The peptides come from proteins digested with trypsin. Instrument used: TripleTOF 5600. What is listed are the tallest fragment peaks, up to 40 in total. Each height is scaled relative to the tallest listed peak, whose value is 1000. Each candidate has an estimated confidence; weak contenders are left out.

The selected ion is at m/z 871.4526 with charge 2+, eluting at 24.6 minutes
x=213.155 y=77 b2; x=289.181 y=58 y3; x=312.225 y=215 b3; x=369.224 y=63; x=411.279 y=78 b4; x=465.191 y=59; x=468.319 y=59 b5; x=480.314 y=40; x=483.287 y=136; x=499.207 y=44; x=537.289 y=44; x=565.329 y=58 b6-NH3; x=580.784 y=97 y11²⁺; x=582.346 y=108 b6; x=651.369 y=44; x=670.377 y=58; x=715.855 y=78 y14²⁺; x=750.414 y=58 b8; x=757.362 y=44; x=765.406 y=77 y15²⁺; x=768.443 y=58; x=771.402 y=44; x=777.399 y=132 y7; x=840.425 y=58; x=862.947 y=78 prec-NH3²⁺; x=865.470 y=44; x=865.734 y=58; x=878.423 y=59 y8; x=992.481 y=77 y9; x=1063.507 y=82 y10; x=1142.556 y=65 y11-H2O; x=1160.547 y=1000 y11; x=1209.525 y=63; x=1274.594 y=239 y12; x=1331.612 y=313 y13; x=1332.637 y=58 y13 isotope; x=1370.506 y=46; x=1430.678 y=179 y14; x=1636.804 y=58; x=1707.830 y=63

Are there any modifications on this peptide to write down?
Yes. Present: carbamidomethylation on C12.

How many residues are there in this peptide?
17 residues long.

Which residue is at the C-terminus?
Lysine, symbol K.

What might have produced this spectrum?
{"VIVVGNPANTNC[Carbamidomethyl]LTAAK": "99%"}

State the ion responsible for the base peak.
m/z 1160.547 represents y11, namely the last 11 residues (PANTNCLTAAK), charge 1+.

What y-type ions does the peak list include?
y3, y7, y8, y9, y10, y11, y12, y13, y14 and y15.

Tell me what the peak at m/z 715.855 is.
For m/z 715.855, the assignment is y14²⁺: the last 14 residues (VGNPANTNCLTAAK), charge 2+.

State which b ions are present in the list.
b2, b3, b4, b5, b6 and b8.